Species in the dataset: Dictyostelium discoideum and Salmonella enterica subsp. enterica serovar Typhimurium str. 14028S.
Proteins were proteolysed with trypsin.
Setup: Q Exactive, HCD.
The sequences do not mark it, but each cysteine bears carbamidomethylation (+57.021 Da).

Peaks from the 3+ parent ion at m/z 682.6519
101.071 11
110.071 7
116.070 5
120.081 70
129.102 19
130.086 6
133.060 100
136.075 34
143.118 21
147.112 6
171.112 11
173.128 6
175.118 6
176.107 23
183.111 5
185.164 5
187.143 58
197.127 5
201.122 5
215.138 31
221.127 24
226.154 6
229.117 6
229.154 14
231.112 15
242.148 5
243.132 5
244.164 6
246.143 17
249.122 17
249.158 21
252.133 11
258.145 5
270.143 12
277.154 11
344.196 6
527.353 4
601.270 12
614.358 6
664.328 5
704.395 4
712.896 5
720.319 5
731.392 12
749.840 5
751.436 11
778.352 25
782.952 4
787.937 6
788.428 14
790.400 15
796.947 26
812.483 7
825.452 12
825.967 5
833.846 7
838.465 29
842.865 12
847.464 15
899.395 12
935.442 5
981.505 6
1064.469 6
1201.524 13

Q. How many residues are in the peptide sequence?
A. 17 amino acid residues.

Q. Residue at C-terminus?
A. The residue is arginine (R).

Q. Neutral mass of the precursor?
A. From (m/z − 1.00728) × 3 we get 2044.934 Da.

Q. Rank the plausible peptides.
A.
1. FTLEGPEAHQ[Deamidated]DWVSCIR | 98%

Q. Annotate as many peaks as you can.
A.
- y1, 175.118
- y7, 935.442
- y8, 1064.469
- y9, 1201.524
- y9++, 601.270
- y12++, 749.840
- y13++, 778.352
- y14++, 842.865
- y15++, 899.395
- b2, 249.122
- y14-H2O++, 833.846
- b2-H2O, 231.112
- b3-H2O, 344.196
- a2, 221.127
- immonium H, 110.071
- immonium F, 120.081

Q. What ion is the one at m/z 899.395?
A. m/z 899.395 = y15++; the last 15 residues (LEGPEAHQDWVSCIR), charge 2+.

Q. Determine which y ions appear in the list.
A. y1, y7, y8, y9, y12, y13, y14 and y15.